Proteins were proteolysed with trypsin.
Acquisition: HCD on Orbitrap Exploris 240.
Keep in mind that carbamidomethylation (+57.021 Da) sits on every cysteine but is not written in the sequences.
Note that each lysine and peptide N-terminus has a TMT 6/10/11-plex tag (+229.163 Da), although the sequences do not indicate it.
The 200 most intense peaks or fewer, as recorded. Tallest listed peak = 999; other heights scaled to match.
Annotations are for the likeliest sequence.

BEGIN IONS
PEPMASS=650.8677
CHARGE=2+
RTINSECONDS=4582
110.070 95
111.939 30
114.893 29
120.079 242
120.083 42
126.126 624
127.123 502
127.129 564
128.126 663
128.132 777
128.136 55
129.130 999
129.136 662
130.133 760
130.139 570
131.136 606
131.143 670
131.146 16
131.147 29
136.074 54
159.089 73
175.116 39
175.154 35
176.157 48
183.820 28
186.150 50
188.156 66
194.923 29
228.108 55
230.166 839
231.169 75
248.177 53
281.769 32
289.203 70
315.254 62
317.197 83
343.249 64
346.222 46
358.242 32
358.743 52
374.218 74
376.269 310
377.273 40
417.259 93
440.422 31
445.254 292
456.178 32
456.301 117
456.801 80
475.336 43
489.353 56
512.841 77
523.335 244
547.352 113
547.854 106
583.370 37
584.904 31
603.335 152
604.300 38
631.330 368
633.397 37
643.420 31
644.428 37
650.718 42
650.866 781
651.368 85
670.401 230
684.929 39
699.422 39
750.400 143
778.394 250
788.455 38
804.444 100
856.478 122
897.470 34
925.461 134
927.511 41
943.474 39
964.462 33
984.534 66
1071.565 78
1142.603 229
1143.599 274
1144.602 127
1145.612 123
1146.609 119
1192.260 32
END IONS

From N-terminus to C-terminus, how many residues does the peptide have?
It contains 7 residues.

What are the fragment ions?
120.079 → F immonium
126.126 → reporter
127.123 → reporter
127.129 → reporter
128.126 → reporter
128.132 → reporter
128.136 → reporter
129.130 → reporter
129.136 → reporter
130.133 → reporter
130.139 → reporter
131.136 → reporter
131.143 → reporter
131.146 → reporter
131.147 → reporter
159.089 → W immonium
230.166 → whole tag
231.169 → whole tag isotope
289.203 → a1
317.197 → b1
346.222 → a2
374.218 → b2
376.269 → y1
377.273 → y1 isotope
417.259 → a3
445.254 → b3
523.335 → y2
603.335 → a4
631.330 → b4
650.866 → p^2+
651.368 → p^2+ isotope
670.401 → y3
750.400 → a5
778.394 → b5
856.478 → y4
897.470 → a6
925.461 → b6
927.511 → y5
984.534 → y6

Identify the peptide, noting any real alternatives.
SGAWFFK
Reliability: 0.99
Also possible: nothing close

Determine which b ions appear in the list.
b1, b2, b3, b4, b5 and b6.

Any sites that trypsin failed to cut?
None.

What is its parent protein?
Rabphilin-3A (Rph3a, P47708), residues 150 to 156.

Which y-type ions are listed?
y1, y2, y3, y4, y5 and y6.